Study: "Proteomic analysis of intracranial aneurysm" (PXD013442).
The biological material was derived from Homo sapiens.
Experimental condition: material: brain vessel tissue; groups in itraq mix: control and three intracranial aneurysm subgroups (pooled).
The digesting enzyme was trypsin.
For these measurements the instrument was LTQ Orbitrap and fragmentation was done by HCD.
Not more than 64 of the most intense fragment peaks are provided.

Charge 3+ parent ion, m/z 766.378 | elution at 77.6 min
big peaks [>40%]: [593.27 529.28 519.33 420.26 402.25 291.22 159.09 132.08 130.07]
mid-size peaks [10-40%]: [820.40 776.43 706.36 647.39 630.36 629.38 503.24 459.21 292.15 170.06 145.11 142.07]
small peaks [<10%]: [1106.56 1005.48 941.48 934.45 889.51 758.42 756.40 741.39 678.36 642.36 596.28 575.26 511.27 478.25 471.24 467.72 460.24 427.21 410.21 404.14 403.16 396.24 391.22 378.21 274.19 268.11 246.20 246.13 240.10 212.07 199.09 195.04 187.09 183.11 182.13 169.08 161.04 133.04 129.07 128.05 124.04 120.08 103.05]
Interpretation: [+144.1021]-M[+15.9949]VSDINNAWGC[+57.0215]LEQVEK[+144.1021] (confident, 99%)
Modifications: an iTRAQ 4-plex tag on the N-terminus, oxidation on M1, carbamidomethylation on C11 and an iTRAQ 4-plex tag on K17; Formula: C92[13C]6H157N25[15N]2O32S2; Monoisotopic mass: 2296.1071 Da; Cleavages seen: 15 of 16; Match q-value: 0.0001; From protein: Alpha-actinin-1 (ACTN1, P12814); Organism: Homo sapiens; Precursor neutral mass: 2296.112 Da; Order taken from the database: G10-C11
Interpreted peaks: 291.22: y1, 420.26: y2, 519.33: y3, 647.39: y4, 776.43: y5, 889.51: y6, 1106.56: y8, 292.15: b1, 391.22: b2, 478.25: b3, 593.27: b4, 706.36: b5, 820.40: b6, 934.45: b7, 1005.48: b8, 274.19: y1-NH3, 402.25: y2-H2O, 629.38: y4-H2O, 630.36: y4-NH3, 758.42: y5-H2O, 460.24: b3-H2O, 529.28: b4-CH4SO, 575.26: b4-H2O, 642.36: b5-CH4SO, 756.40: b6-CH4SO, 941.48: b8-CH4SO, 678.36: a5, 404.14: internal WGC[+57.0215], 133.04: immonium C(cam), 159.09: immonium W